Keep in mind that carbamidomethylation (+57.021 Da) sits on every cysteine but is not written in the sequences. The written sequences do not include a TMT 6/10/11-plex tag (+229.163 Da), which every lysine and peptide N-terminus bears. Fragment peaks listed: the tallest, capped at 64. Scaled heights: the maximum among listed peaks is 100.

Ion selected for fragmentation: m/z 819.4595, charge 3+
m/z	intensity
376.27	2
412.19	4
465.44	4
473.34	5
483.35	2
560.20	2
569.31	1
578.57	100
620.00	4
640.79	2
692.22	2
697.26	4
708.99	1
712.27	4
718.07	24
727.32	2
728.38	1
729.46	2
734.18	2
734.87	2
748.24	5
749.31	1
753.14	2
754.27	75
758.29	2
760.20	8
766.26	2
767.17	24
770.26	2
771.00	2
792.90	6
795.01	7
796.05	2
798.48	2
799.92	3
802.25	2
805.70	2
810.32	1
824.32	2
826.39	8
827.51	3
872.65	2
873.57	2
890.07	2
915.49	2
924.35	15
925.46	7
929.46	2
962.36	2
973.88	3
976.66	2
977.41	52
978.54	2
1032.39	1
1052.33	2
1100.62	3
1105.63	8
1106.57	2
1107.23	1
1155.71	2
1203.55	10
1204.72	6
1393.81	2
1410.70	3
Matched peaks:
578.57 y6 2+
767.17 y9 2+
718.07 y9-H3PO4 2+
924.35 b6
1203.55 b9-H3PO4
826.39 b6-H3PO4
925.46 b6 13C
1204.72 b9-H3PO4 13C
473.34 y2
465.44 y4 2+
712.27 b4
412.19 b2-H3PO4
973.88 y13 2+
827.51 b6-H3PO4 13C
727.32 b5-H3PO4
824.32 y11-H3PO4 2+
483.35 b3-H3PO4
728.38 b5-H3PO4 13C
Proposed sequence: LS(+79.97)AMLVPVT(+79.97)PEVKPK
Reliability: 99%
Elemental formula: C98[13C]12H191N20[15N]3O32P2S
Calculated monoisotopic mass: 2455.3535 Da
Precursor error: +1.3 ppm
Matched intensity: 49%
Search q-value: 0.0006
Organism: Homo sapiens
Neutral mass: 2455.357 Da
Residues the ladder does not order: L1-S2, A3-M4, L5-V6, P7-T9, P10-E11, V12-K13, P14-K15

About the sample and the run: The sample was prepared from Homo sapiens. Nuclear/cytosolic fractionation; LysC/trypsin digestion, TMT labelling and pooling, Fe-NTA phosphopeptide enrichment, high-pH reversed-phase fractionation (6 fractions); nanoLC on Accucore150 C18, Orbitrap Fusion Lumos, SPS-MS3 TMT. Recorded for this sample: strain: HEK293T; material: cells; extract: phosphopeptide enrichment (Fe-NTA); fraction: 1. Proteolysis was carried out with trypsin. Precursors were fragmented using CID; instrument: Orbitrap Fusion Lumos. Fragment m/z values are accurate only to about 0.5.